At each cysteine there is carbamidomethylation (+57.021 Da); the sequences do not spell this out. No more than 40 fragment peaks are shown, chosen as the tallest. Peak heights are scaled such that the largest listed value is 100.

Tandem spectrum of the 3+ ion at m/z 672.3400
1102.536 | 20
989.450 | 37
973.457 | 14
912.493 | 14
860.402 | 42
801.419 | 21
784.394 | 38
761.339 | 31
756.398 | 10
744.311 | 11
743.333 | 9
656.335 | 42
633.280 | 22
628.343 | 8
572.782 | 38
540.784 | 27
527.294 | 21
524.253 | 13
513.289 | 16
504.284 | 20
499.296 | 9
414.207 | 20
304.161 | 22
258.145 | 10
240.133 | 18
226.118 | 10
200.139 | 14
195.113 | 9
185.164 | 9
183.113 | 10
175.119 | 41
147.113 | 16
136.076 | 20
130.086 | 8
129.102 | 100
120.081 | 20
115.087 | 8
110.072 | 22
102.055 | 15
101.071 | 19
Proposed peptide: RQEIEQKLEVQAEEER picked at isotope +1 (fairly confident)
Theoretical neutral mass: 2013.0127 Da
Bonds covered: 11 of 15
Protein's organism: Homo sapiens
Interpreted peaks:
m/z 175.12: y1
m/z 304.16: y2
m/z 633.28: y5
m/z 761.34: y6
m/z 860.40: y7
m/z 989.45: y8
m/z 1102.54: y9
m/z 414.21: b3
m/z 527.29: b4
m/z 656.34: b5
m/z 784.39: b6
m/z 912.49: b7
m/z 513.29: b8++
m/z 743.33: y6-H2O
m/z 744.31: y6-NH3
m/z 504.28: b8-H2O++
m/z 499.30: a4
m/z 628.34: a5
m/z 756.40: a6
m/z 101.07: imm. Q
m/z 102.06: imm. E

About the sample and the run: Organism of origin: Homo sapiens. Experimental condition: material: peripheral blood mononuclear cells; treatment: untreated control; extract: nuclear proteins; method: Q Exactive LC-MS/MS. Digestion protease: trypsin. Fragmentation by HCD.